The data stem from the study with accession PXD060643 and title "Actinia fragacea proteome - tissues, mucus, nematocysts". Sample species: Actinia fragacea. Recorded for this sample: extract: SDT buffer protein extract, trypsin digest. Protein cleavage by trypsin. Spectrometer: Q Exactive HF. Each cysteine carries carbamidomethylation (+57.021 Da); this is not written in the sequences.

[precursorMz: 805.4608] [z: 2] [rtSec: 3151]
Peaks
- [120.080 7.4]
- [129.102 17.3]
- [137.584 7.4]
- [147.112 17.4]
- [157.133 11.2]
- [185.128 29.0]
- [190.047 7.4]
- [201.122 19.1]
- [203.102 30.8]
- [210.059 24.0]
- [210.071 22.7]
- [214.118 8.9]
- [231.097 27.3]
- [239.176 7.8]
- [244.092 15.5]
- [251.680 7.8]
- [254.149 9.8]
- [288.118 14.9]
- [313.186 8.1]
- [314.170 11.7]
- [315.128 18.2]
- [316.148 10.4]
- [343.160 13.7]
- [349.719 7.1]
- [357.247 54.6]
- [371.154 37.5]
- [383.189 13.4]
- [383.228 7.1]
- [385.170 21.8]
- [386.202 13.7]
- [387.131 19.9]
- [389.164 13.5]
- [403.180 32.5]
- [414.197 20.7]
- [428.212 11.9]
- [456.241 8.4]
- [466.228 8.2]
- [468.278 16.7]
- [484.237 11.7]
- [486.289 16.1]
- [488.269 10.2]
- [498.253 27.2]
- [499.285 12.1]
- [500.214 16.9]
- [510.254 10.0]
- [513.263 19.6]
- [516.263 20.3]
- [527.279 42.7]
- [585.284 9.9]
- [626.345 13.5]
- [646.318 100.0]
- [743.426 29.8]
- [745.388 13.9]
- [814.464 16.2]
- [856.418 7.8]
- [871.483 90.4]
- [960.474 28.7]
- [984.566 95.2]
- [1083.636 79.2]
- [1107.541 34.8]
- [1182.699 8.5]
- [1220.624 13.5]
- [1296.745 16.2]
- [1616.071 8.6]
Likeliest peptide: IAENVVLGAGTVEPLK
Estimated probability: 99%
PTMs: none; Molecular formula: C72H124N18O23; Precursor error: -1.0 ppm; Backbone bonds with an ion: 11 of 15; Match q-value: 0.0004; Source protein: Adhesion G protein-coupled receptor B2-like isoform X1 (LOC116303512, A0A6P8IPX3); Cleavage: one end was not made by the enzyme; Order not shown by the fragments: I1-A2, G10-V12, P14-L15
Fragment assignments:
y10+: 984.57
y9+: 871.48
y11+: 1083.64
y3+: 357.25
b5+: 527.28
y7+: 743.43
b2+: 185.13
internal AENV: 414.20
internal TV: 201.12
internal AEN: 315.13
y1+: 147.11
y1-H2O+: 129.10
y4-H2O+: 468.28
y13+: 1296.75
y8+: 814.46
y4+: 486.29
internal EN: 244.09
internal ENV: 343.16
b6+: 626.35
a5+: 499.29
b4+: 428.21
b3+: 314.17
a2+: 157.13
b5-NH3+: 510.25
internal NV: 214.12
y12+: 1182.70
internal NVV: 313.19